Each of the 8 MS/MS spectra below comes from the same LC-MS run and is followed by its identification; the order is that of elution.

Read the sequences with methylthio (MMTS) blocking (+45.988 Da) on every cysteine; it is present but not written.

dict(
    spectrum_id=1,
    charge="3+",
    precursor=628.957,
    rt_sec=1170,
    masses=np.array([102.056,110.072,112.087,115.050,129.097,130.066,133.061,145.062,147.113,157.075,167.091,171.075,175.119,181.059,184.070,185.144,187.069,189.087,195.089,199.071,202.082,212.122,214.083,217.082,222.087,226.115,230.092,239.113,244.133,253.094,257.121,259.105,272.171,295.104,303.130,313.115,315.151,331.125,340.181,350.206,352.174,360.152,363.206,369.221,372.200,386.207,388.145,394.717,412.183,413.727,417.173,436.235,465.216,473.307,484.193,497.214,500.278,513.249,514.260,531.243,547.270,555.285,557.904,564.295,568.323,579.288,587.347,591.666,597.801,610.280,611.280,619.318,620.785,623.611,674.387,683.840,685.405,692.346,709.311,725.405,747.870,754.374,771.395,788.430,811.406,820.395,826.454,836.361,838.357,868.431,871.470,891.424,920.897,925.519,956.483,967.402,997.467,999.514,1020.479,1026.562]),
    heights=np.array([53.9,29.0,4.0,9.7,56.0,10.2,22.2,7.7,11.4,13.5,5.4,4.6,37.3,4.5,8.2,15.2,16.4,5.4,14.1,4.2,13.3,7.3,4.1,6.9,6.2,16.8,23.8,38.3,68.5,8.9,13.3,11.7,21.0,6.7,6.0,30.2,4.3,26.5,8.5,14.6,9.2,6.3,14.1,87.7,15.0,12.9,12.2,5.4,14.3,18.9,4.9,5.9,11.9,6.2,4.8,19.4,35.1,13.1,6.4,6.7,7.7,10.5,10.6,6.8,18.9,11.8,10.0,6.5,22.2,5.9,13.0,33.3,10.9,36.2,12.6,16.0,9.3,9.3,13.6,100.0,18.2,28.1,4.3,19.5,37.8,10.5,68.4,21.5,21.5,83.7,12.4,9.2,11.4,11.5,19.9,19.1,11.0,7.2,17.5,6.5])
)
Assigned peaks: y1 +K at 147.113 | y4 +TKP at 473.307 | y5 +N at 587.347 | y6 +S at 674.387 | y7 +N at 788.430 | y7++ at 394.717 | y14++ at 836.361 | b6 at 709.311 | b7 +E at 838.357 | b8 +E at 967.402 | y7-NH3 at 771.395 | y7-NH3++ at 386.207 | immonium E at 102.056 | immonium H at 110.072
Candidates:
- VLHDEDEEENSNTKPK as its M+1 isotope, probability 90%
Modified residues: none | Molecular formula: C77H122N22O33 | Theoretical neutral mass: 1882.8545 Da | From protein: M-phase phosphoprotein 6 (MPHOSPH6, A0A8V0XXU2) | Measured neutral mass: 1883.849 Da (M+1 peak)

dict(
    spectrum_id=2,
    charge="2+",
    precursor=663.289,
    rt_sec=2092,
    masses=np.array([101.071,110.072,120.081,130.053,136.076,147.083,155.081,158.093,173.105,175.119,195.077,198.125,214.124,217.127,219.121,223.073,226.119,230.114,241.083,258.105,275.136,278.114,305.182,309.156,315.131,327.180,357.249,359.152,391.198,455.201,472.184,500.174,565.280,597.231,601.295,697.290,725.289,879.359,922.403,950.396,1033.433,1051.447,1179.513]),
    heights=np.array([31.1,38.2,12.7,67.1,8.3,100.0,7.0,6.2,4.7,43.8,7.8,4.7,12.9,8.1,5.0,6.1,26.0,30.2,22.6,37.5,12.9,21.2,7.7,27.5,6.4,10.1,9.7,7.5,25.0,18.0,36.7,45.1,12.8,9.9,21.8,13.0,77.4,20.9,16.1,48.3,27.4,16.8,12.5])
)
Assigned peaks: y2 +QQ at 275.136 | y6 at 601.295 | b4 at 500.174 | b5 +P at 597.231 | b6 +Q at 725.289 | b8 +PG at 879.359 | b9 +A at 950.396 | b10 +T at 1051.447 | b11 +Q at 1179.513 | y2-NH3 at 258.105 | y3-NH3 at 359.152 | b10-H2O at 1033.433 | a4 at 472.184 | a6 at 697.290 | a9 at 922.403 | int(PGA) at 226.119 | int(GAT) at 230.114 | immonium Q at 101.071 | immonium H at 110.072
Candidates:
- VNCHPQPGATQQ, probability 99%
Modified residues: only the fixed ones | Molecular formula: C53H84N18O18S2 | Theoretical neutral mass: 1324.5652 Da | From protein: P-type domain-containing protein (A0A8V0Y0A1) | Measured neutral mass: 1324.563 Da

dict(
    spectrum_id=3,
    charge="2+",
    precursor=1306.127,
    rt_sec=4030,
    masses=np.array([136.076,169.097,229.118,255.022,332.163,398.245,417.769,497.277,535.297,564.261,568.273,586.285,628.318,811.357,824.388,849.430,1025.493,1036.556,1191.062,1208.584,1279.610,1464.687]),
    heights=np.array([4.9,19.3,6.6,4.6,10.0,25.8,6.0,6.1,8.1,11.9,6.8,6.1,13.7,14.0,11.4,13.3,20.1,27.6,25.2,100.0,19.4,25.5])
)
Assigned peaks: y4 at 398.245 | y5 +H at 535.297 | y11 at 1208.584 | y12 +A at 1279.610 | y14 +GQ at 1464.687 | y20++ at 1025.493 | y23++ +PAY at 1191.062 | b2 +VE at 229.118 | y16-NH3++ at 824.388 | int(PA) at 169.097 | int(PSSNTV) at 586.285 | immonium Y at 136.076
Candidates:
- VEPAYPSSNTVGQAPPGMYQHPGPK as its M+2 isotope, probability 90%
Modified residues: none | Molecular formula: C116H173N31O36S | Theoretical neutral mass: 2608.2380 Da | From protein: Lipoma-preferred partner homolog (LPP, Q5F464) | Measured neutral mass: 2610.239 Da (M+2 peak)

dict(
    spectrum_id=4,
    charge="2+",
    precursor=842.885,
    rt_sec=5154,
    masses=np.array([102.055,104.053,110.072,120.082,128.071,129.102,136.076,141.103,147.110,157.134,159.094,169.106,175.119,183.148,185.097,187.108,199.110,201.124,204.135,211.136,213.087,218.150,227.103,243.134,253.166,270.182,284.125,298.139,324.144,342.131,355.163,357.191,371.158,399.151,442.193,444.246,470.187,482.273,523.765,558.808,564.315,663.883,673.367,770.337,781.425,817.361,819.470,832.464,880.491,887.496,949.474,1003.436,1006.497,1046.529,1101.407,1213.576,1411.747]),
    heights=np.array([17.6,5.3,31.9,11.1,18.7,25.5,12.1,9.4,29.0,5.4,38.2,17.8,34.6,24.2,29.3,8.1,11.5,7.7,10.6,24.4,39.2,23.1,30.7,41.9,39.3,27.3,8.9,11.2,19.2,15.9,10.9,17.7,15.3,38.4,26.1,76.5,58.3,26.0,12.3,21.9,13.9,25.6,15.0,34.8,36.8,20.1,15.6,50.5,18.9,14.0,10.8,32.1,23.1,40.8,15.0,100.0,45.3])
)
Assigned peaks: y1 +K at 147.110 | y2 +A at 218.150 | y4 +PE at 444.246 | y7 +EED at 817.361 | y8 +W at 1003.436 | y10 +PL at 1213.576 | b2 +DP at 213.087 | b3 +E at 342.131 | b4 +G at 399.151 | b5 +A at 470.187 | y1-H2O at 129.102 | y2-NH3 at 201.124 | a4 at 371.158 | a5 at 442.193 | int(PEG) at 284.125 | int(PEA) at 298.139 | int(PEGA) at 355.163 | int(PLWEED) at 770.337 | immonium E at 102.055 | immonium W at 159.094
Candidates:
- DPEGAPLWEEDPEAK as its M+2 isotope, probability 99%
Modified residues: none | Molecular formula: C74H107N17O28 | Theoretical neutral mass: 1681.7471 Da | From protein: Protein disulfide-isomerase A5 (PDIA5, A0A8V0ZHR1) | Measured neutral mass: 1683.755 Da (M+2 peak)

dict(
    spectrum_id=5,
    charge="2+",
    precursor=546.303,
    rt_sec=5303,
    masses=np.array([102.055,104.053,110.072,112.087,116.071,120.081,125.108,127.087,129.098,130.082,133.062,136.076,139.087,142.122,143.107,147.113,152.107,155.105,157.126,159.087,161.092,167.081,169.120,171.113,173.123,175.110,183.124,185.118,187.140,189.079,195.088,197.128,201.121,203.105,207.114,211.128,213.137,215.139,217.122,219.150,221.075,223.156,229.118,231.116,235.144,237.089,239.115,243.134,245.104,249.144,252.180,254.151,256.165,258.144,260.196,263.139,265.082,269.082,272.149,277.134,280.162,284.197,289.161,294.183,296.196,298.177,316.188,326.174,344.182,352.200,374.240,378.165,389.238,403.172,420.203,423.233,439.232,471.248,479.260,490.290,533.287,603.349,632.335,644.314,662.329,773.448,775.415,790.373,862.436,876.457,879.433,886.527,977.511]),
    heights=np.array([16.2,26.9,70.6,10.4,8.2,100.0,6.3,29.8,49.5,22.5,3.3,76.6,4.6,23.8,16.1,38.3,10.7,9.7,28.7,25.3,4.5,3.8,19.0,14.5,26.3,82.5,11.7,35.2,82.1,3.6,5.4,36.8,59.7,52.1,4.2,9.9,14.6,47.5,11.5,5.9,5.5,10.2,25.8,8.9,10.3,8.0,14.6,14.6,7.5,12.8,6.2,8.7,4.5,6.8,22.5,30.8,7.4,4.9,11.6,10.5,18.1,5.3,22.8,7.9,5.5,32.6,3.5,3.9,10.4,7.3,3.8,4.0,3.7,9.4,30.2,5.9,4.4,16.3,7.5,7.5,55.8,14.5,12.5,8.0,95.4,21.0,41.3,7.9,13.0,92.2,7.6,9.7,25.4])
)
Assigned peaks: y3 +GGR at 289.161 | y4 +M at 420.203 | y5 +L at 533.287 | y6 +E at 662.329 | y7 +L at 775.415 | y8 +T at 876.457 | y9 +T at 977.511 | b2 +LT at 215.139 | b3 +T at 316.188 | y4-NH3 at 403.172 | y6-H2O at 644.314 | b2-H2O at 197.128 | b3-H2O at 298.177 | int(TLE) at 344.182 | immonium E at 102.055 | immonium M at 104.053 | immonium R-NH3 at 112.087
Candidates:
- LTTLELMGGR as its M+1 isotope, probability 99%
Modified residues: none | Molecular formula: C46H83N13O15S | Theoretical neutral mass: 1089.5852 Da | From protein: Spectrin beta chain (SPTB, A0A8V0ZJ21) | Measured neutral mass: 1090.591 Da (M+1 peak)

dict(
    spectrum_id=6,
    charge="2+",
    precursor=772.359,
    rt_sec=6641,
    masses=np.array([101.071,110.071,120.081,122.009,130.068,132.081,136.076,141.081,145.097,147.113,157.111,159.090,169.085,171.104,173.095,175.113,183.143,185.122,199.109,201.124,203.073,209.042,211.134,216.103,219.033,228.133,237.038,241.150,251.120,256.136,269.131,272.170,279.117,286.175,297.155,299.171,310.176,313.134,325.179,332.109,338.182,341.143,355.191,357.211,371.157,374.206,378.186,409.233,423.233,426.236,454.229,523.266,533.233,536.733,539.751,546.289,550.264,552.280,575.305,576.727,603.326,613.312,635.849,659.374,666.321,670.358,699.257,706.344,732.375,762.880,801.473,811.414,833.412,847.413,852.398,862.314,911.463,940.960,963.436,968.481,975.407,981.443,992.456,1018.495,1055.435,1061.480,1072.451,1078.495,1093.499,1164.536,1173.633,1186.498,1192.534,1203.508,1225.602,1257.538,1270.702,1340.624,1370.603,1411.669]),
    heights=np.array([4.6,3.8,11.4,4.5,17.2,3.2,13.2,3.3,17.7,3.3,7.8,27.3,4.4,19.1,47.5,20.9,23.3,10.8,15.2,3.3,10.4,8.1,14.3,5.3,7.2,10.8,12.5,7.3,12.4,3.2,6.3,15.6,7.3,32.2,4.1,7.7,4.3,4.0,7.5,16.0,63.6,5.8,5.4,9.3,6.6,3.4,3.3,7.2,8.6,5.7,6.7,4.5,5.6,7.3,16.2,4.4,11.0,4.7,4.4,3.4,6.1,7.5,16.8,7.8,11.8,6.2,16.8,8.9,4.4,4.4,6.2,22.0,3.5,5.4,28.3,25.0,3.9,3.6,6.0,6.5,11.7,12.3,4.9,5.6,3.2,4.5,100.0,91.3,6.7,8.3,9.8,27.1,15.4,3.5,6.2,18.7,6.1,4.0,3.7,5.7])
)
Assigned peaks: y2 +YR at 338.182 | y4 +PD at 550.264 | y5 +C at 699.257 | y6 +Y at 862.314 | y7 +L at 975.407 | y8 +P at 1072.451 | y8++ at 536.733 | y9 +N at 1186.498 | y10 +A at 1257.538 | y11 +L at 1370.603 | b2 +TA at 173.095 | b3 +L at 286.175 | b4 +A at 357.211 | y4-NH3 at 533.233 | y8-NH3 at 1055.435 | b5-NH3 at 454.229 | a2 at 145.097 | int(LAN) at 299.171 | int(PLY) at 374.206 | immonium Y at 136.076
Candidates:
- TALANPLYCPDYR as its M+1 isotope, probability 99%
Modified residues: only the fixed ones | Molecular formula: C68H103N17O20S2 | Theoretical neutral mass: 1541.7007 Da | Measured neutral mass: 1542.703 Da (M+1 peak)

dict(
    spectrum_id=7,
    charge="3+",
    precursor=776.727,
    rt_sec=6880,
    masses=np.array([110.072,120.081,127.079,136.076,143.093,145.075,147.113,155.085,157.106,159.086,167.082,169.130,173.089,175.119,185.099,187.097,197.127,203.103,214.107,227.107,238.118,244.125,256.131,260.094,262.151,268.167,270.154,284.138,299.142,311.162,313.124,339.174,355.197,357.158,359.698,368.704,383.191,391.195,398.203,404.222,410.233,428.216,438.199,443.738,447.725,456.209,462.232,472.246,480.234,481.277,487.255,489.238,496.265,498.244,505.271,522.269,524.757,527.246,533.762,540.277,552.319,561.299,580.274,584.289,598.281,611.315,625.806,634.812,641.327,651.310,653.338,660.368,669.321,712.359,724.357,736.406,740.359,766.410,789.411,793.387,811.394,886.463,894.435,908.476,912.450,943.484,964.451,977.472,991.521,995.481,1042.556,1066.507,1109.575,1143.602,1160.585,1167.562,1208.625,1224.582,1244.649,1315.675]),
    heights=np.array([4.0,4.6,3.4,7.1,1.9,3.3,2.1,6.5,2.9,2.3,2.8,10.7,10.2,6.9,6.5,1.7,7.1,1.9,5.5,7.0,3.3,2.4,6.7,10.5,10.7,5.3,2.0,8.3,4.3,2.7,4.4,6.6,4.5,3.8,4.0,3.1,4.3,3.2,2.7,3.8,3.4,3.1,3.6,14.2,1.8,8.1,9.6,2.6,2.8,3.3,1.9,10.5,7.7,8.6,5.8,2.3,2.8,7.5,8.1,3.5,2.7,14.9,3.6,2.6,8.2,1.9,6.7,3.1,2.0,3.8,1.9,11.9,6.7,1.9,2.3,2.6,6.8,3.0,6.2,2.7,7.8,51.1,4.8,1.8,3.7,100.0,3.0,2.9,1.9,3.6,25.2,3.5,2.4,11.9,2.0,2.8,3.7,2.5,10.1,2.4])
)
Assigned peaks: y1 +R at 175.119 | y2 +S at 262.151 | y3 +E at 391.195 | y4 +A at 462.232 | y5 +V at 561.299 | y6 +V at 660.368 | y7 +E at 789.411 | y8 +P at 886.463 | y8++ at 443.738 | y9 +G at 943.484 | y9++ at 472.246 | y10 +V at 1042.556 | y11 +T at 1143.602 | y12 +T at 1244.649 | y13 +A at 1315.675 | b5 at 456.209 | b6 +A at 527.246 | b7 +A at 598.281 | b8 +A at 669.321 | b9 +A at 740.359 | b10 +A at 811.394 | b11 +T at 912.450 | y3-H2O++ at 187.097 | b5-H2O at 438.199 | b7-H2O at 580.274 | b8-H2O at 651.310 | b10-H2O at 793.387 | b11-H2O at 894.435 | b12-H2O at 995.481 | b13-H2O at 1066.507 | b14-H2O at 1167.562 | a5 at 428.216 | a8 at 641.327 | a9 at 712.359 | int(PV) at 197.127 | int(TT) at 203.103 | int(PVA) at 268.167 | int(SPVA) at 355.197 | int(VGPE) at 383.191 | int(PVAAAA) at 481.277
Candidates:
- N(deam)GSPVAAAAATTATTVGPEVVAESR, probability 99%
Modified residues: deamidation on N1 | Molecular formula: C97H162N28O38 | Theoretical neutral mass: 2327.1605 Da | From protein: Ig-like domain-containing protein (A0A8V0XEJ0) | Measured neutral mass: 2327.159 Da

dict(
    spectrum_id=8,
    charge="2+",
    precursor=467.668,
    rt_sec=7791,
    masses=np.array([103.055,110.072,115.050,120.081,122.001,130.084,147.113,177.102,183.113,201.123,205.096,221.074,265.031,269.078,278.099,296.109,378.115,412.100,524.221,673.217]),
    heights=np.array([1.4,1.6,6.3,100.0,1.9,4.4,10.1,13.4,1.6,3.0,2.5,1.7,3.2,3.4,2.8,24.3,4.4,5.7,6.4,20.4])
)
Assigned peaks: y1 +K at 147.113 | y2 +C at 296.109 | y4 +DI at 524.221 | y5 +C at 673.217 | b2 +GG at 115.050 | y2-H2O at 278.099 | int(GF-CO) at 177.102 | int(GF) at 205.096 | int(CD) at 265.031 | int(CDI) at 378.115 | int(FCD) at 412.100 | immonium F at 120.081
Candidates:
- GGFCDICK, probability 99%
Modified residues: only the fixed ones | Molecular formula: C37H59N9O11S4 | Theoretical neutral mass: 933.3217 Da | From protein: Prosaposin (PSAP, O13035) | Measured neutral mass: 933.321 Da

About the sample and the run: Sample origin: Gallus gallus. Sample details: strain: specific-pathogen-free White Leghorn; material: spleen; time: 4 days post-infection. Proteins were proteolysed with trypsin. The data come from Q Exactive.